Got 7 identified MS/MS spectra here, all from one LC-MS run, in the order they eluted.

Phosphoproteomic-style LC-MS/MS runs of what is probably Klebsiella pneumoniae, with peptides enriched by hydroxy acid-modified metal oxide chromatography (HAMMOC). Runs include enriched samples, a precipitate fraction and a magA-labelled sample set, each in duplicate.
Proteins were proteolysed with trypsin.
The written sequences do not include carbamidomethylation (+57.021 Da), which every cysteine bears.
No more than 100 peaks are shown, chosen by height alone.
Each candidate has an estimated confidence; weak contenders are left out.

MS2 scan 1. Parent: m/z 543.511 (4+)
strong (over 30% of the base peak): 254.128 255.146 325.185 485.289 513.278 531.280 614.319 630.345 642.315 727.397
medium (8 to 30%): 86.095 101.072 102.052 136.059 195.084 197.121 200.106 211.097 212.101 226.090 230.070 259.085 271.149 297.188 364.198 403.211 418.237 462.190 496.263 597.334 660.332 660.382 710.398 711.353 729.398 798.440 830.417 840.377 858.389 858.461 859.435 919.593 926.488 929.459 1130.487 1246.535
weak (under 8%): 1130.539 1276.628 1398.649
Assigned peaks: y6 at 727.397; b2-NH3 at 254.128; y4 at 531.280; int PVQ at 325.185; y2-NH3 at 255.146; a4 at 485.289; b5 at 642.315; y5 at 630.345; b4 at 513.278; a5 at 614.319; b7 at 858.389; b2 at 271.149; imm. Q at 101.072; y7 at 798.440; imm. L/I at 86.095; imm. E at 102.052; int QA at 200.106; y6++ at 364.198; b8 at 929.459; b4-NH3 at 496.263; y3 at 403.211; b6-H2O at 711.353; b7-H2O at 840.377; y8 at 926.488; b10 at 1130.487
Best candidate: NRLEESEASNDQAPVQMPR
P(correct): 0.99
Lower-ranked matches: n/a
Modifications: none
Molecular formula: C87H143N29O34S
Theoretical neutral mass: 2170.0073 Da

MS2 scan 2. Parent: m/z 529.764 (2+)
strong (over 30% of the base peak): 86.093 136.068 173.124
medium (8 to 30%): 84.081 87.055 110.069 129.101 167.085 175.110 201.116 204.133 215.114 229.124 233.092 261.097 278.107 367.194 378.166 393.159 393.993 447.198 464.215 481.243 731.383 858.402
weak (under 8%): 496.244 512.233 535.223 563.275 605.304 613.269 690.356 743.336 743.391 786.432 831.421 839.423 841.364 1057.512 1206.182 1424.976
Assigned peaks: a2 at 173.124; imm. K-NH3 at 84.081; y1-H2O at 129.101; imm. N at 87.055; int DVY at 378.166; y7 at 858.402; y2 at 204.133; b2 at 201.116; y3 at 367.194; y4-NH3 at 464.215; y4 at 481.243; y6 at 743.391; y7-NH3 at 841.364
Best candidate: SIDVYNYGK
P(correct): 0.99
Lower-ranked matches: n/a
Modifications: none
Molecular formula: C48H71N11O16
Theoretical neutral mass: 1057.5080 Da

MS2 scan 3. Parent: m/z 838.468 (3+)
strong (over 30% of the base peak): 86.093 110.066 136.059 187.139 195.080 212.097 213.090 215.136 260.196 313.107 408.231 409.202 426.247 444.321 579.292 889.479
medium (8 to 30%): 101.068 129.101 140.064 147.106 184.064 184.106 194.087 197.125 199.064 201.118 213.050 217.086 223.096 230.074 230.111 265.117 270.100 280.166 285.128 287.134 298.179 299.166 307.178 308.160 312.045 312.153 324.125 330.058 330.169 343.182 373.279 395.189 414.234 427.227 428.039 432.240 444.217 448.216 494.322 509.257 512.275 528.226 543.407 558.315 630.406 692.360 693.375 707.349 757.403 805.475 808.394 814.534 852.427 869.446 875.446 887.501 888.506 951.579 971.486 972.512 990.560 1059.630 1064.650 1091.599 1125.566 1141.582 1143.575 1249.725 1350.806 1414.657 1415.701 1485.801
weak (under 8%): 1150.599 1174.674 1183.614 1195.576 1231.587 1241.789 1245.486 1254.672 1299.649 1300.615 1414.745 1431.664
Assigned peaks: imm. L/I at 86.093; b2-H2O at 212.097; y3++ at 187.139; b2-NH3 at 213.090; y2 at 260.196; y4 at 444.321; b4-H2O at 426.247; y3 at 373.279; y13 at 1350.806; y8 at 814.534; a1 at 101.068; int GQL at 299.166; int SEI at 330.169; b9-H2O at 869.446; y9 at 951.579; y1-H2O at 129.101; b2 at 230.111; int TGQ at 287.134; int SEI-H2O at 312.153; b4-NH3 at 427.227; y5 at 543.407; y14++ at 757.403; y15-NH3++ at 805.475; y10 at 1064.650; y12 at 1249.725; y11-H2O at 1174.674; b14-H2O at 1431.664
Best candidate: QTITIGGSEIYTGQLHGVDVALLK
P(correct): 0.90
Lower-ranked matches: n/a
Modifications: none
Molecular formula: C112H185N29O36
Theoretical neutral mass: 2512.3537 Da

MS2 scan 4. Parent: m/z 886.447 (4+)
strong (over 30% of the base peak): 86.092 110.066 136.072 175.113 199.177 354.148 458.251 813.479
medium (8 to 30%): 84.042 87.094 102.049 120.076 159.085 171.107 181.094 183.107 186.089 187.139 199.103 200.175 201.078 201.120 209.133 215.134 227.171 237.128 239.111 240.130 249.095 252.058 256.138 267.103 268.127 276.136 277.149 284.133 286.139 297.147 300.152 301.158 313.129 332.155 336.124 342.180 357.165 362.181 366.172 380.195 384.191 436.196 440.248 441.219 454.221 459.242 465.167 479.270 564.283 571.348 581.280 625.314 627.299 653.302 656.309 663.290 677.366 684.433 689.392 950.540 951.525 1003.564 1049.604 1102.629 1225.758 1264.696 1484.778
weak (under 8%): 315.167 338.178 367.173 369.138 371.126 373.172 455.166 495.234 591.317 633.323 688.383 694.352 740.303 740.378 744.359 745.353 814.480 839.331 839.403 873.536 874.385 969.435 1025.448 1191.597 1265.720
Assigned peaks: a2 at 199.177; y3 at 458.251; y1 at 175.113; int SEH at 354.148; y6 at 813.479; b2 at 227.171; y5 at 684.433; y3-NH3 at 441.219; int HEL-H2O at 362.181; y7 at 950.540; y10 at 1264.696; int HEL at 380.195; y12 at 1484.778; y4 at 571.348; int SYNA at 436.196; int VHEL at 479.270; y3-H2O at 440.248; y8 at 1049.604; int SPT at 286.139; int TNV at 315.167; int SSPT at 373.172; y6 isotope at 814.480; y10 isotope at 1265.720
Best candidate: IISSPTWSGLESEHVSYNAGYTNVHELIPWR
P(correct): 0.90
Lower-ranked matches: n/a
Modifications: none
Molecular formula: C161H236N42O49
Theoretical neutral mass: 3541.7266 Da

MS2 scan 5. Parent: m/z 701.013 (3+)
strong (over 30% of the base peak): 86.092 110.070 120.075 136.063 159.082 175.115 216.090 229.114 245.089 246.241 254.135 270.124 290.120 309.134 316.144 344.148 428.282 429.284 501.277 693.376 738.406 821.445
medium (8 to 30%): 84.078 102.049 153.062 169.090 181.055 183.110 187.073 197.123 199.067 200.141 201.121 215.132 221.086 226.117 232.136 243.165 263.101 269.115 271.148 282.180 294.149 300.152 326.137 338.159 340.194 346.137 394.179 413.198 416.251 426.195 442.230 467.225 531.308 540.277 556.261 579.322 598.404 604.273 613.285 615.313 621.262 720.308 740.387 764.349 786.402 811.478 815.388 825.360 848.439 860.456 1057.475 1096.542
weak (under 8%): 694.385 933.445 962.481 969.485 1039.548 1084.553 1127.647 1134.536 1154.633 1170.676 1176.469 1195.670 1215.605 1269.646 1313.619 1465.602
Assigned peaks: y7 at 693.376; y1 at 175.115; y8 at 821.445; a2 at 159.082; b2 at 187.073; y4 at 416.251; y2 at 232.136; y5 at 579.322; b6 at 621.262; b7 at 720.308; b8-H2O at 815.388; y10 at 1039.548; b14 at 1465.602; y7 isotope at 694.385
Best candidate: ADFTDAVIDNAFQGGYIAGR
P(correct): 0.90
Lower-ranked matches: n/a
Modifications: none
Molecular formula: C93H137N25O31
Theoretical neutral mass: 2099.9912 Da

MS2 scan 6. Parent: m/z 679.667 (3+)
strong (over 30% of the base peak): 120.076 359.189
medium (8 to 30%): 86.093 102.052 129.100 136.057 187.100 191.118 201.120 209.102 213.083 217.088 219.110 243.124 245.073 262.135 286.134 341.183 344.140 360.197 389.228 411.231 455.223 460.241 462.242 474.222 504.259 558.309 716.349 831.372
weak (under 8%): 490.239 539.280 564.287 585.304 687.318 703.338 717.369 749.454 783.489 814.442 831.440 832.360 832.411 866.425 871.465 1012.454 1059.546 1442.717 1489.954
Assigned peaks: y3 at 359.189; a1 at 120.076; int DE at 245.073; int DP at 213.083; y2 at 262.135; b2 at 219.110; y7 at 831.372; y1-H2O at 129.100; y3-H2O at 341.183; b5 at 504.259; y6 at 716.349; y3 isotope at 360.197; y4 at 474.222; imm. E at 102.052; a2 at 191.118; int EVD at 344.140; b4 at 389.228; b6-H2O at 585.304
Best candidate: FAGIDVFDIEVDELDPDK
P(correct): 0.90
Lower-ranked matches: n/a
Modifications: none
Molecular formula: C92H137N19O33
Theoretical neutral mass: 2035.9626 Da

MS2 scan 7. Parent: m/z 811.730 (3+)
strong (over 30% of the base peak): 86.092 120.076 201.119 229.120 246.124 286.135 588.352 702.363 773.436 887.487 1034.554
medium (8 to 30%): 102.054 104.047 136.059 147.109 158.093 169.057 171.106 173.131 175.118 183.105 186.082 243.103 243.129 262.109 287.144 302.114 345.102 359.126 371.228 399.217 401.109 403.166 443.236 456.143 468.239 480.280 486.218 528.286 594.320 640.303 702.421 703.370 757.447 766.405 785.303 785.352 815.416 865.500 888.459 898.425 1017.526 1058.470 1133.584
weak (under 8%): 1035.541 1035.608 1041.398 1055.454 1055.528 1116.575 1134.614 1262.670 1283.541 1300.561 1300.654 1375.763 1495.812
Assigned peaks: a2 at 201.119; b2 at 229.120; b3 at 286.135; y6 at 588.352; y9 at 887.487; y10 at 1034.554; y8 at 773.436; y7 at 702.363; imm. E at 102.054; y1-NH3 at 158.093; y1 at 175.118; int DW at 302.114; int DND at 345.102; int EDN at 359.126; a4 at 371.228; b4 at 399.217; y10-NH3 at 1017.526; b5 at 528.286; b9 at 1058.470; y11 at 1133.584; y7 isotope at 703.370; y12 at 1262.670; y10 isotope at 1035.541; b9-NH3 at 1041.398; y11-NH3 at 1116.575; b11-NH3 at 1283.541; b11 at 1300.561; y13 at 1375.763
Best candidate: DLGIEDNDWIEVFNANGALTAR
P(correct): 0.99
Lower-ranked matches: n/a
Modifications: none
Molecular formula: C106H161N29O37
Theoretical neutral mass: 2432.1608 Da